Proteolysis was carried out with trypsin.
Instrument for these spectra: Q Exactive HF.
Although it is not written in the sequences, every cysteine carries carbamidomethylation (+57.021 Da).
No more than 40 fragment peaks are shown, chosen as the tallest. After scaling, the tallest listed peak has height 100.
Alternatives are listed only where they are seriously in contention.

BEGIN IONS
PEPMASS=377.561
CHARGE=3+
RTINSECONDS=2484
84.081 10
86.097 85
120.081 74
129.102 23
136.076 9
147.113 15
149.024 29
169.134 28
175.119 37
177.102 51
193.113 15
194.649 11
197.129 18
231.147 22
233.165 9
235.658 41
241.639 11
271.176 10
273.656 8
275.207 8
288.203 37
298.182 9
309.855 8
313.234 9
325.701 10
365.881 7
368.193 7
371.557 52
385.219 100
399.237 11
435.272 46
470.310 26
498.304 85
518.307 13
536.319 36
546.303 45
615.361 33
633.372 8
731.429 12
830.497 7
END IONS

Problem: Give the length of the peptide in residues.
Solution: 9 residues.

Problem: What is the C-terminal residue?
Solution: Residue: arginine (R).

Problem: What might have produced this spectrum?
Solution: LRDLPTFIR (99%)

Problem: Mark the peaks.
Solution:
86.097 L/I immonium
120.081 F immonium
175.119 y1
193.113 b3^2+
271.176 y2-NH3
288.203 y2
298.182 b5^2+
368.193 b3-NH3
371.557 precursor-H2O^3+
385.219 b3
435.272 y3
470.310 a4
498.304 b4
518.307 y4-H2O
536.319 y4
615.361 y5-H2O
633.372 y5

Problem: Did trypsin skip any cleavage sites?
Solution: 1 in total, after R2.

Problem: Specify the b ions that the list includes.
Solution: b3, b4 and b5.

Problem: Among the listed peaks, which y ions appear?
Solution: y1, y2, y3, y4 and y5.

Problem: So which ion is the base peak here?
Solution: Peak at m/z 385.219, assigned b3: the first 3 residues (LRD), charge 1+.